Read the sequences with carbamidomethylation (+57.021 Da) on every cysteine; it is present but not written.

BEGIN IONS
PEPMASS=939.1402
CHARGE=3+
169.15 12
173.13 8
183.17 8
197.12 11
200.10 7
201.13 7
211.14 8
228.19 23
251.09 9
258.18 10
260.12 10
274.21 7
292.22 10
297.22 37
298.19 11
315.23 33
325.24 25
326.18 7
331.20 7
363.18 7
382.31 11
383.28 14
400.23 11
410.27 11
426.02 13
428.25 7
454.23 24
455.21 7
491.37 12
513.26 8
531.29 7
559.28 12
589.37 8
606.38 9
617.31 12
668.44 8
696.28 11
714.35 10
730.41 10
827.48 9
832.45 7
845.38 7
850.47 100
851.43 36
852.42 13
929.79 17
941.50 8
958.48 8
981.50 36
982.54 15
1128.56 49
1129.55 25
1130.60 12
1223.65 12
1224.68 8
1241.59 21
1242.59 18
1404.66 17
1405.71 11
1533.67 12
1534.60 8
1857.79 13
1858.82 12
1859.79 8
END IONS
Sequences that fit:
- LNSIMQASLPVQEYLFMPFDQAHK[+8.0142] (prob. 0.99)
Modifications: a heavy SILAC label on K24; Formula: C122[13C]6H195N29[15N]2O36S2; Explained intensity: 71%; Cleavages seen: 15 of 23; Protein: THO complex subunit 5 (THOC5, Q13769); Residues: 233-256; Organism: Homo sapiens
Assignments: y7 (850.47) | y9 (1128.56) | b3-18 (297.22) | y8 (981.50) | y7 13C (851.43) | b3 (315.23) | y9 13C (1129.55) | b2 (228.19) | y10 (1241.59) | y10 13C (1242.59) | y15(2+) (929.79) | y11 (1404.66) | y8 13C (982.54) | y15 (1857.79) | y7(2+) (426.02) | y4 or y8(2+) (491.37) | y15 13C (1858.82) | y10-18 (1223.65) | b5 (559.28) | y12 (1533.67) | a4 (400.23) | y11 13C (1405.71) | b4-18 (410.27) | a7 (730.41) | y2 (292.22) | y5 (606.38) | b8-18 (827.48) | b9 (958.48) | b9-17 (941.50) | y5-17 (589.37) | b2-17 (211.14) | y12 13C (1534.60) | b4 (428.25) | a5 (531.29) | y7-18 (832.45) | b8 (845.38) | y2-18 (274.21) | a2 (200.10) | y3 (363.18)

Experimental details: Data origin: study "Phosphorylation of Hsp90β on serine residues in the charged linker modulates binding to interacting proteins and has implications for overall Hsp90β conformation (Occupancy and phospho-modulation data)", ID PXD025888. The sample was taken from Homo sapiens. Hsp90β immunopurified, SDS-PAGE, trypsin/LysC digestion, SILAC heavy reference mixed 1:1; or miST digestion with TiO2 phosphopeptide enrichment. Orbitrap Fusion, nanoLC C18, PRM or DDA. Instrument | Orbitrap Fusion. Fragment tolerance: 0.5 m/z.